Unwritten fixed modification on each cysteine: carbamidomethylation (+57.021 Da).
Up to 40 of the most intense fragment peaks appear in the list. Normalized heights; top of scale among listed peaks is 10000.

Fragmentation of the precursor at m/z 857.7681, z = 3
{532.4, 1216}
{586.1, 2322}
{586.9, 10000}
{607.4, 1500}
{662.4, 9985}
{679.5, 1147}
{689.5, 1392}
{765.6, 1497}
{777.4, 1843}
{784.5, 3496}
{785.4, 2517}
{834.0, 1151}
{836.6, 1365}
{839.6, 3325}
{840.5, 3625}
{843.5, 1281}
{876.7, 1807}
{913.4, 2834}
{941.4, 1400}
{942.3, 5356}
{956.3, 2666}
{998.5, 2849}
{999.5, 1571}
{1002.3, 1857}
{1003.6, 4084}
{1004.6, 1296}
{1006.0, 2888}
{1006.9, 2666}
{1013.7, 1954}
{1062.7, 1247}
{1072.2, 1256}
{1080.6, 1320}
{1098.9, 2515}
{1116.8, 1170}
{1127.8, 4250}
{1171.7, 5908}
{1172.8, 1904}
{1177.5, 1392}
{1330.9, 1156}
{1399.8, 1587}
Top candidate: FAVELEGEQPISVPPSTNHTVYR as its M+1 isotope (35%)
Observed mass: 2570.282 Da (M+1 peak)
Fragment ions:
{532.4, 1216} <a5>
{586.1, 2322} <n/a>
{586.9, 10000} <n/a>
{607.4, 1500} <b11(2+)>
{662.4, 9985} <n/a>
{679.5, 1147} <y12(2+)>
{689.5, 1392} <b6>
{765.6, 1497} <n/a>
{777.4, 1843} <n/a>
{784.5, 3496} <y14(2+)>
{785.4, 2517} <n/a>
{834.0, 1151} <n/a>
{836.6, 1365} <n/a>
{839.6, 3325} <y15-H2O(2+)>
{840.5, 3625} <n/a>
{843.5, 1281} <n/a>
{876.7, 1807} <n/a>
{913.4, 2834} <y16(2+)>
{941.4, 1400} <y17(2+)>
{942.3, 5356} <n/a>
{956.3, 2666} <n/a>
{998.5, 2849} <n/a>
{999.5, 1571} <n/a>
{1002.3, 1857} <n/a>
{1003.6, 4084} <b9>
{1004.6, 1296} <b9 13C>
{1006.0, 2888} <y18(2+)>
{1006.9, 2666} <n/a>
{1013.7, 1954} <n/a>
{1062.7, 1247} <y19(2+)>
{1072.2, 1256} <n/a>
{1080.6, 1320} <n/a>
{1098.9, 2515} <n/a>
{1116.8, 1170} <n/a>
{1127.8, 4250} <n/a>
{1171.7, 5908} <y10>
{1172.8, 1904} <y10 13C>
{1177.5, 1392} <n/a>
{1330.9, 1156} <n/a>
{1399.8, 1587} <b13>

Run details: The sample was taken from Mus musculus. The proteins had been digested by trypsin. For these measurements the instrument was LTQ Orbitrap Elite and fragmentation was done by CID. Expect fragment mass errors of up to 0.5 m/z.